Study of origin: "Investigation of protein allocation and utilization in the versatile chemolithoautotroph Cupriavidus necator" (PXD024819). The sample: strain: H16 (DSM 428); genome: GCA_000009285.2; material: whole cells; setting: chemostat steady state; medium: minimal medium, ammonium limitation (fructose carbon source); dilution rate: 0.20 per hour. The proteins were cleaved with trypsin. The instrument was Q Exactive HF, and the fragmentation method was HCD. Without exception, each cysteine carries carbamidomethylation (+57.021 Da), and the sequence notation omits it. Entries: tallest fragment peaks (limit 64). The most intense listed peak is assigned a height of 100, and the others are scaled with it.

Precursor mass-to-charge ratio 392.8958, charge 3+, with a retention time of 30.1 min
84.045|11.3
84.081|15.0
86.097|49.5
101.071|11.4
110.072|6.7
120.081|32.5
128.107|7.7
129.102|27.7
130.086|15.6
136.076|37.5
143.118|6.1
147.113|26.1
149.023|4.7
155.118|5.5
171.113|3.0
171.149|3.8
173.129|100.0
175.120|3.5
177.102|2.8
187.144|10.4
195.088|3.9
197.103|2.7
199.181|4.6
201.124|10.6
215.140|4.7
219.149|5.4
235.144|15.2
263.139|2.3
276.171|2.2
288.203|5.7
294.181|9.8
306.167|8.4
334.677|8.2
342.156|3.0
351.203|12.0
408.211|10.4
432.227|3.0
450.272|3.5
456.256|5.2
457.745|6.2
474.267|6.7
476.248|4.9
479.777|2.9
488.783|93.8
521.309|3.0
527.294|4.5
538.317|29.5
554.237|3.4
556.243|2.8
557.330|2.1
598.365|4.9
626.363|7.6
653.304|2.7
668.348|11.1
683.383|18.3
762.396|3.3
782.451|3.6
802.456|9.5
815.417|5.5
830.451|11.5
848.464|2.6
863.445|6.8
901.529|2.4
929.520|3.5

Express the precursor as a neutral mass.
1175.666 Da, where the mass equals 3 times (m/z − 1.00728).

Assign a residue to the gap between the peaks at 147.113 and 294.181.
The gap equals 147.068 and corresponds to phenylalanine (F), which has a residue mass of 147.068.

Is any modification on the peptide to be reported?
The answer is no.

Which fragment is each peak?
imm E-18 at 84.045; imm K-17 at 84.081; imm L/I at 86.097; imm F at 120.081; y1-18 at 129.102; y1-17 at 130.086; int(AV-28) at 143.118; y1 at 147.113; int(AV) at 171.113; a2 at 173.129; b2 at 201.124; y2-18 at 276.171; y2 at 294.181; y3 at 351.203; y4 at 450.272; int(GRLE) at 456.256; y9-18^2 at 479.777; y9^2 at 488.783; y5 at 521.309; y10^2 at 538.317; y8-18 at 901.529

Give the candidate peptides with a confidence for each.
#1 TVGRLEAVGFK | 99%

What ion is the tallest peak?
The signal at m/z 173.129 is annotated a2: the first 2 residues (TV), charge 1+, minus CO.

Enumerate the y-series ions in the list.
y1, y2, y3, y4, y5, y9 and y10.

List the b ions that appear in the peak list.
b2.

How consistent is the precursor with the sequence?
Theory gives m/z 392.8960; the error is then -0.6 ppm.